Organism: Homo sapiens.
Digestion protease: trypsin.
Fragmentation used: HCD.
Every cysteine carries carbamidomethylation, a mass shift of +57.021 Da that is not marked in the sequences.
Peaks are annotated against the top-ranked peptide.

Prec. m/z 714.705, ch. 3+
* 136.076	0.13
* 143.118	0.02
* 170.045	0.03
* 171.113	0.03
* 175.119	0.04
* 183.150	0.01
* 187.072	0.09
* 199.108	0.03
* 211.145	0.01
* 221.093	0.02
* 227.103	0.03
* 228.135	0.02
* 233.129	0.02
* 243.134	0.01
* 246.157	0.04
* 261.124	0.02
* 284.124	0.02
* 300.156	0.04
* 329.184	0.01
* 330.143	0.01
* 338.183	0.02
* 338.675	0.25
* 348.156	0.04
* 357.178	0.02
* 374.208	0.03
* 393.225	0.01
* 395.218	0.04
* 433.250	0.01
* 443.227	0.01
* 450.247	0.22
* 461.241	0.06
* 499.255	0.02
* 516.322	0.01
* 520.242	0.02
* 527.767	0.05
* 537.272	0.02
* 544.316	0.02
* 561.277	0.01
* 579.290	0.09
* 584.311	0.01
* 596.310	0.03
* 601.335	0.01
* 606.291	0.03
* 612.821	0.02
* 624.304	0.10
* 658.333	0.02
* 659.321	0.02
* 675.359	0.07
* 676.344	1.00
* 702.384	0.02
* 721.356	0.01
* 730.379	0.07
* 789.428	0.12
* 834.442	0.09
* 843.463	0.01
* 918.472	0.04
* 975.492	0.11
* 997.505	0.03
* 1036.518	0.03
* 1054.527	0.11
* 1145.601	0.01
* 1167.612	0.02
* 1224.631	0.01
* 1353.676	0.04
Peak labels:
175.119	y1
246.157	y2
393.225	y3
450.247	y4
579.290	y5
676.344	y6
338.675	y6^2
789.428	y7
395.218	y7^2
918.472	y8
975.492	y9
1145.601	y11
348.156	b3
461.241	b4
624.304	b5
721.356	b6
834.442	b7
997.505	b8
1054.527	b9
1167.612	b10
1224.631	b11
1353.676	b12
659.321	y6-NH3
330.143	b3-H2O
443.227	b4-H2O
606.291	b5-H2O
1036.518	b9-H2O
596.310	a5
143.118	int(GL-CO)
171.113	int(GL)
183.150	int(PL-CO)
187.072	int(GE)
199.108	int(PQ[+0.9840]-CO)
211.145	int(PL)
221.093	int(YG)
227.103	int(PQ[+0.9840])
228.135	int(GLG)
233.129	int(PY-CO)
243.134	int(EL)
261.124	int(PY)
284.124	int(PQ[+0.9840]G)
300.156	int(LGE)
357.178	int(GLGE)
374.208	int(PYL)
537.272	int(PYLY)
544.316	int(PLYGL)
601.335	int(PLYGLG)
136.076	imm Y
Peptide candidates: {"SPYLYPLYGLGELPQ[+0.9840]GFAR": "99%"}
Elemental formula: C103H148N22O28
Share of listed intensity explained: 89%
Order not fixed by the main ion series: S1-Y3